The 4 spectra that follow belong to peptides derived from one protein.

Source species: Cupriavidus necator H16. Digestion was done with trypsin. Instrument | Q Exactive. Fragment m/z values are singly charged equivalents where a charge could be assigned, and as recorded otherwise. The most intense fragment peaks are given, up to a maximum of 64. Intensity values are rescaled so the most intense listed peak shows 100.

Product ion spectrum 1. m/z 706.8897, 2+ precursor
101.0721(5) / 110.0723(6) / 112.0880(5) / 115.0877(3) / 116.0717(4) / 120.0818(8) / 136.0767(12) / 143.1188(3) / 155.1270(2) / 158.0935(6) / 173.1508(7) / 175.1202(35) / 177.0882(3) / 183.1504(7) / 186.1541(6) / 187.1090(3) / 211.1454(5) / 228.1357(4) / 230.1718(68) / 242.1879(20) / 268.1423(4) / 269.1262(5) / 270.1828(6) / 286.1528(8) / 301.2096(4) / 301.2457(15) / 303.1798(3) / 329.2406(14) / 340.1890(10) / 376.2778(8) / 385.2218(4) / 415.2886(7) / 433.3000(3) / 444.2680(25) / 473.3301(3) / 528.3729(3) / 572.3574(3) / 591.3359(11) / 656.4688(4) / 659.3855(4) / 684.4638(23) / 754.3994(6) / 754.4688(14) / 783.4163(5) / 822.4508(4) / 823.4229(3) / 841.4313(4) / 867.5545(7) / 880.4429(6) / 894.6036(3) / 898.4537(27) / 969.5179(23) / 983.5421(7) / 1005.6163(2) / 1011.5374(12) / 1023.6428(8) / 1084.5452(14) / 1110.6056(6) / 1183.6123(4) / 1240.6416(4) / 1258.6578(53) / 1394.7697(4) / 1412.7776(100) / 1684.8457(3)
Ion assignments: 101.0721 [Q immonium]; 112.0880 [R-NH3 immonium]; 120.0818 [F immonium]; 136.0767 [Y immonium]; 158.0935 [y1-NH3]; 175.1202 [y1]; 230.1718 [whole tag]; 270.1828 [internal-GIV]; 286.1528 [y2-NH3]; 301.2457 [a1]; 303.1798 [y2]; 329.2406 [b1]; 385.2218 [y3-NH3]; 444.2680 [b2]; 572.3574 [y5]; 591.3359 [b3]; 659.3855 [y6]; 754.3994 [b4]; 822.4508 [y7]; 823.4229 [b5-H2O]; 841.4313 [b5]; 880.4429 [b6-H2O]; 898.4537 [b6]; 969.5179 [y8]; 983.5421 [a7]; 1011.5374 [b7]; 1084.5452 [y9]; 1110.6056 [b8]; 1412.7776 [prec]
Top candidate: (+229.16)-VDFYSGIVQR (0.99)

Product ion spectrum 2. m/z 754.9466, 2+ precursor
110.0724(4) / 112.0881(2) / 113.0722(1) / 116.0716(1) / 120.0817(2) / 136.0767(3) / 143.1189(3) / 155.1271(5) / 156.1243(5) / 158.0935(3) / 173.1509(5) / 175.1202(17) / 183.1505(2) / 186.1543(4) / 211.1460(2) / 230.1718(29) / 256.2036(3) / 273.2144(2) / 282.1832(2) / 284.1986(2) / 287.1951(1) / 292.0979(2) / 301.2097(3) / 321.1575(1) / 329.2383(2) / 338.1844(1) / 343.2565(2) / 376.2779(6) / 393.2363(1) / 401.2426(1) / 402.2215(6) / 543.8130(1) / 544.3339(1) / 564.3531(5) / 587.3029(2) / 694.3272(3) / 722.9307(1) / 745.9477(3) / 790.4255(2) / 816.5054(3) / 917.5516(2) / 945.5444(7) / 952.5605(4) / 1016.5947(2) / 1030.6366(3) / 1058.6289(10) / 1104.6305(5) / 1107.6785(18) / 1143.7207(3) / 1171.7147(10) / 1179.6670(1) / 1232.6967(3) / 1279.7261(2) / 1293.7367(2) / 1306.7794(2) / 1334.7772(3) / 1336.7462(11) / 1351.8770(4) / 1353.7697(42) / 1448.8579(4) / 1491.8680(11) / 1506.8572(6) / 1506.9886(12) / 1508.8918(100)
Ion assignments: 112.0881 [R-NH3 immonium]; 136.0767 [Y immonium]; 158.0935 [y1-NH3]; 175.1202 [y1]; 230.1718 [whole tag]; 287.1951 [b1]; 321.1575 [y2-NH3]; 338.1844 [y2]; 402.2215 [b2]; 544.3339 [internal-K(+229.16)GE]; 564.3531 [y4]; 745.9477 [prec-H2O^2+]; 816.5054 [b4]; 917.5516 [a5]; 945.5444 [b5]; 1030.6366 [a6]; 1058.6289 [b6]; 1107.6785 [y7]; 1143.7207 [a7]; 1171.7147 [b7]; 1306.7794 [a8]; 1334.7772 [b8]; 1508.8918 [prec]
Top candidate: (+229.16)-GDK(+229.16)GELLYR (0.99)

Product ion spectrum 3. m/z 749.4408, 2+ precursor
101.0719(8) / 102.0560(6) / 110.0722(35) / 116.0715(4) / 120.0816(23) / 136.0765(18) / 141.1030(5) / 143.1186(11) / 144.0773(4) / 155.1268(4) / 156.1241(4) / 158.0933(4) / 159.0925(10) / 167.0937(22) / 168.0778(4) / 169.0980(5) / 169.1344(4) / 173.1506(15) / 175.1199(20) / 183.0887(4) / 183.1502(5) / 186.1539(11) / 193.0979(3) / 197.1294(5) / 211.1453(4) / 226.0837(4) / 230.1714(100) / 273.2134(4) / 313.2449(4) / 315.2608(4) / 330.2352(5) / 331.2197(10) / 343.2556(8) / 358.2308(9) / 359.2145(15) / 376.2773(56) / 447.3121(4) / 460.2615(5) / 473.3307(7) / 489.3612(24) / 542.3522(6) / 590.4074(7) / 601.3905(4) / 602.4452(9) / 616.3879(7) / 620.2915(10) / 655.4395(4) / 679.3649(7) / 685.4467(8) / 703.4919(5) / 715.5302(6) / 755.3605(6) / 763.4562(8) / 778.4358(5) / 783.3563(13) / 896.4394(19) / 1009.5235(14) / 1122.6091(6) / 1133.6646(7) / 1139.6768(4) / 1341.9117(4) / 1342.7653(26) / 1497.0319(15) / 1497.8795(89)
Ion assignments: 102.0560 [E immonium]; 136.0765 [Y immonium]; 230.1714 [whole tag]; 331.2197 [a1]; 359.2145 [b1]; 376.2773 [y1]; 460.2615 [b2]; 489.3612 [y2]; 602.4452 [y3]; 620.2915 [b3]; 715.5302 [y4]; 755.3605 [a4]; 783.3563 [b4]; 896.4394 [b5]; 1009.5235 [b6]; 1122.6091 [b7]; 1139.6768 [y7]; 1497.8795 [prec]
Top candidate: (+229.16)-ETC(+57.02)YLLLK(+229.16) (0.99)

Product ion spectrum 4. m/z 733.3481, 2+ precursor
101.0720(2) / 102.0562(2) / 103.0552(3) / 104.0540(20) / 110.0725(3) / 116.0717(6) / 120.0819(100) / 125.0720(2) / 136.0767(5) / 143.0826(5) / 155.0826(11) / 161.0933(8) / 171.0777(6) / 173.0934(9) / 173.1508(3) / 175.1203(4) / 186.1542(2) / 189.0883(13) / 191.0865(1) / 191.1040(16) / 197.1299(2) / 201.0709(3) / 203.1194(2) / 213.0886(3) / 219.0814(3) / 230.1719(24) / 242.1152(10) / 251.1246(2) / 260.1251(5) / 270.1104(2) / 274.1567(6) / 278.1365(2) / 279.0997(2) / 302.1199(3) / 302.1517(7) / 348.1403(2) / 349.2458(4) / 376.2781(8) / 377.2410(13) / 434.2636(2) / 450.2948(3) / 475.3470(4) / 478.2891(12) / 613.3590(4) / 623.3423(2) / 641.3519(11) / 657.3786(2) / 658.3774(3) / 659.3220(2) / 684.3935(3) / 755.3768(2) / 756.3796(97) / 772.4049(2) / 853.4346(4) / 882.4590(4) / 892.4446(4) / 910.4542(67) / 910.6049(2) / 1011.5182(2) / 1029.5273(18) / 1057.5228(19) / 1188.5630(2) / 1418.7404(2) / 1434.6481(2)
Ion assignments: 104.0540 [M immonium]; 120.0819 [F immonium]; 136.0767 [Y immonium]; 155.0826 [internal-PG]; 161.0933 [internal-ST-CO]; 171.0777 [internal-ST-H2O]; 173.0934 [y2-H2O]; 189.0883 [internal-ST]; 191.0865 [internal-MS-CO]; 191.1040 [y2]; 201.0709 [internal-MS-H2O]; 213.0886 [internal-DP]; 219.0814 [internal-MS]; 230.1719 [whole tag]; 260.1251 [y3-H2O]; 270.1104 [internal-DPG]; 278.1365 [y3]; 279.0997 [internal-YD]; 302.1517 [internal-PGF]; 349.2458 [a1]; 377.2410 [b1]; 450.2948 [a2]; 478.2891 [b2]; 613.3590 [a3]; 623.3423 [b3-H2O]; 641.3519 [b3]; 756.3796 [b4]; 853.4346 [b5]; 882.4590 [a6]; 892.4446 [b6-H2O]; 910.4542 [b6]; 1029.5273 [a7]; 1057.5228 [b7]; 1188.5630 [b8]
Top candidate: (+229.16)-FTYDPGFMSTA (0.99)

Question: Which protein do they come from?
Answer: Citrate synthase (cisY, Q0K8G2).

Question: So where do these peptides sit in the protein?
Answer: FTYDPGFMSTA (45-55), GDKGELLYR (66-74), ETCYLLLK (89-96), VDFYSGIVQR (367-376).

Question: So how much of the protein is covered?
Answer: 38 of 433 residues covered (9%).